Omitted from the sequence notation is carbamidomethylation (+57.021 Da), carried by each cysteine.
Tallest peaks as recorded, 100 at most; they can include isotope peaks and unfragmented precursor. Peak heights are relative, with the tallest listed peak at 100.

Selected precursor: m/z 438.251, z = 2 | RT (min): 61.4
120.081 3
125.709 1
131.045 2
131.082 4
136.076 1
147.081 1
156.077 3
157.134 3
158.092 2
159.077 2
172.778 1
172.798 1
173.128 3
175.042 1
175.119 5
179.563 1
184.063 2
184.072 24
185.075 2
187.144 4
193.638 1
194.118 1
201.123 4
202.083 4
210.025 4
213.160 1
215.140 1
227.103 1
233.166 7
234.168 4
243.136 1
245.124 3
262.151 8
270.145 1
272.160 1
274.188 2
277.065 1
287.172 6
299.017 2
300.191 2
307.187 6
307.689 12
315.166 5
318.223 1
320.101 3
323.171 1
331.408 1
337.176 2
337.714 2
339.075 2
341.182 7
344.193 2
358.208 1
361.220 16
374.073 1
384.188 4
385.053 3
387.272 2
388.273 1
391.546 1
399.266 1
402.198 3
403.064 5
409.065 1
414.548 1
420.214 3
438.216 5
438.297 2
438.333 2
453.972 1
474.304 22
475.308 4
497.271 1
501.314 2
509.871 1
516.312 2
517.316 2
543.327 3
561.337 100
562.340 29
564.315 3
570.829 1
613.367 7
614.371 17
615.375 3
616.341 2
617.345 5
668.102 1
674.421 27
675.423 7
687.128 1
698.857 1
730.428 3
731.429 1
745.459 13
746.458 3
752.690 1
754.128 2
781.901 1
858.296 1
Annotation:
175.119,y1
262.151,y2
361.220,y3
474.304,y4
561.337,y5
674.421,y6
337.714,y6++
745.459,y7
131.045,b1
202.083,b2
315.166,b3
402.198,b4
158.092,y1-NH3
245.124,y2-NH3
344.193,y3-NH3
543.327,y5-H2O
184.072,b2-H2O
384.188,b4-H2O
497.271,b5-H2O
287.172,a3
173.128,IS-CO internal
201.123,IS internal
213.160,LV internal
272.160,AIS internal
300.191,SLV internal
185.075,b2-H2O 13C
475.308,y4 13C
562.340,y5 13C
675.423,y6 13C
746.458,y7 13C
Peptide call: (+43.01)-SAISLVSR
Confidence: very likely
Modifications: carbamylation on the N-terminus
Calculated mass: 874.4872 Da
Share of listed intensity explained: 62%
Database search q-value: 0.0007
Order not fixed by the main ion series: none

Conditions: The sample was sourced from Dehalococcoides mccartyi CBDB1. Experimental condition: strain: CBDB1; material: cells; medium: carbonate-buffered synthetic medium with acetate, hydrogen and 1,2,3-trichlorobenzene. The peptides result from digestion with trypsin.